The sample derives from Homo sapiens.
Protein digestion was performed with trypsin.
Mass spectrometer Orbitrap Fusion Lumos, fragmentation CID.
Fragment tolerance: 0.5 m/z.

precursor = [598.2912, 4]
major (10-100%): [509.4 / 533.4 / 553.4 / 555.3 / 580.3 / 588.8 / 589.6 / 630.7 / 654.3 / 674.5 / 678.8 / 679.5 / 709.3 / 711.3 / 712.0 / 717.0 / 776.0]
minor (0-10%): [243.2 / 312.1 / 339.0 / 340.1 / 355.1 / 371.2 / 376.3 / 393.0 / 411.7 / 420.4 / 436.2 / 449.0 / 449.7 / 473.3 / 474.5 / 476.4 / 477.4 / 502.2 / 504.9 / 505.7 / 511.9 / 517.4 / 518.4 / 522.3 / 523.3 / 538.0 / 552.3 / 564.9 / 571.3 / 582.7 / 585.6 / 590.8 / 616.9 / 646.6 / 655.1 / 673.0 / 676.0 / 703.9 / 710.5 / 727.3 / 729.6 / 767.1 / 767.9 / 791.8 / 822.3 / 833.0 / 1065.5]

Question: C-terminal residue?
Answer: Lysine (K)

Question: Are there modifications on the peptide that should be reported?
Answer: Yes, modified as follows: a TMT 6/10/11-plex tag on K17.

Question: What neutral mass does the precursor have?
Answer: The value is 2389.136 Da, the product of (m/z − 1.00728) and 4.

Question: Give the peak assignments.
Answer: y1 = 376.3, b4-18 = 436.2, y2-17 = 522.3, b9-18^2 = 533.4, y6^2 = 553.4, y11^3 = 555.3, y7^2 = 588.8, y8^2 = 654.3, y14^3 = 678.8, b6-18 = 709.3, b6-18 13C = 710.5, y9^2 = 711.3, b6 = 727.3, y10^2 = 776.0

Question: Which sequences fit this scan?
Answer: QEVPSWLENMAYEHHYK(+229.16)
Confidence: 99%

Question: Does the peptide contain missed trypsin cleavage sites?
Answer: No, none.

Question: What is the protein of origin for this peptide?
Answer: ATP-dependent RNA helicase DDX3X (DDX3X, O00571), residues 565 to 581 (not unique: other genes encoding it, 1).